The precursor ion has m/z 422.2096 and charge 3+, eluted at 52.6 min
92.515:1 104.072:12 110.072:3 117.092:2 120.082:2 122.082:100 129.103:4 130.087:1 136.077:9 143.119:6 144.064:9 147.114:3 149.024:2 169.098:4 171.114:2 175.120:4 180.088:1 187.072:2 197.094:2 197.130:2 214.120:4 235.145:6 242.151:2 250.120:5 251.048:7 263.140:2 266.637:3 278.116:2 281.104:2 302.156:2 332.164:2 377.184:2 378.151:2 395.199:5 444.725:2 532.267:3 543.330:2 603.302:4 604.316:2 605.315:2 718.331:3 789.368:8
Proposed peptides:
1. VNYVADAHGYR (prob. 99%)
Modifications: none; Calculated monoisotopic mass: 1263.5996 Da; Precursor error: +5.8 ppm; Share of listed intensity explained: 20%; Bonds covered: 7 of 10; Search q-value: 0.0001; Observed mass: 1263.607 Da
Ion assignments:
175.120: y1
532.267: y4
266.637: y4++
603.302: y5
302.156: y5++
718.331: y6
789.368: y7
444.725: y8++
214.120: b2
377.184: b3
197.094: b2-NH3
110.072: imm. H
136.077: imm. Y

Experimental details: Species listed for the study: Ixodes scapularis and Oryctolagus cuniculus. Experimental condition: extract: urea protein extract, trypsin digest. Proteolytic enzyme: trypsin. Source instrument: Q Exactive HF.